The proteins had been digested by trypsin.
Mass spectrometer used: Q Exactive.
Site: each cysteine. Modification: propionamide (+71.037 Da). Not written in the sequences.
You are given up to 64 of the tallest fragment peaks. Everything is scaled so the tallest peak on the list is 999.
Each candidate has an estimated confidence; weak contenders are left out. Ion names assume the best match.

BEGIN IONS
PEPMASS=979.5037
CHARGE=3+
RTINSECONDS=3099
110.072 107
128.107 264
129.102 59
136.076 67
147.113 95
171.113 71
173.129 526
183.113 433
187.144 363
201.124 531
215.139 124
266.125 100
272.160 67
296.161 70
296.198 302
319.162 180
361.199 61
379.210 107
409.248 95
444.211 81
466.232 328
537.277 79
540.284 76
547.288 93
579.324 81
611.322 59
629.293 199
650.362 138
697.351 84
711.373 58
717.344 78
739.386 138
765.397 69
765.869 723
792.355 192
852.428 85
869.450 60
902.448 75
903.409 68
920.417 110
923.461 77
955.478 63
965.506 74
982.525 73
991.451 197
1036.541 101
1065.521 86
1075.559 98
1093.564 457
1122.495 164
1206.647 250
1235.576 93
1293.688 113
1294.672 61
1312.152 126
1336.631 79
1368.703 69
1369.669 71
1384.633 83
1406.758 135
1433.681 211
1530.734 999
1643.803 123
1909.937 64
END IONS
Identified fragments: y1 +K (147.113); y3 +GD (319.162); y4 +F (466.232); y5 +Y (629.293); y6 +Y (792.355); y7 +Q (920.417); y8 +A (991.451); y9 +M (1122.495); y10 +L (1235.576); y11 +T (1336.631); y12 +P (1433.681); y12++ (717.344); y13 +P (1530.734); y13++ (765.869); y14 +L (1643.803); y24++ (1312.152); y25++ +L (1368.703); b2 +VT (201.124); b13 (1293.688); b14 +L (1406.758); y1-H2O (129.102); b2-H2O (183.113); b3-H2O (296.198); a2 (173.129); internal-LG (171.113); internal-TL-CO (187.144); internal-TL (215.139); internal-HQ (266.125); internal-TLG (272.160); internal-PPT (296.161); internal-HQL (379.210); internal-LPPT (409.248); internal-PPTLM (540.284); internal-PPTLMA (611.322); Imm-H (110.072); Imm-Y (136.076)
Peptide: VTLGGTDLATVHQLPPTLMAQYYFGDK
Probability: 99%
Chemical formula: C134H206N32O40S; Bond coverage: 15 of 26; Precursor neutral mass: 2935.489 Da; Stretches of unproven order: V1-T2, G4-Q13, G25-D26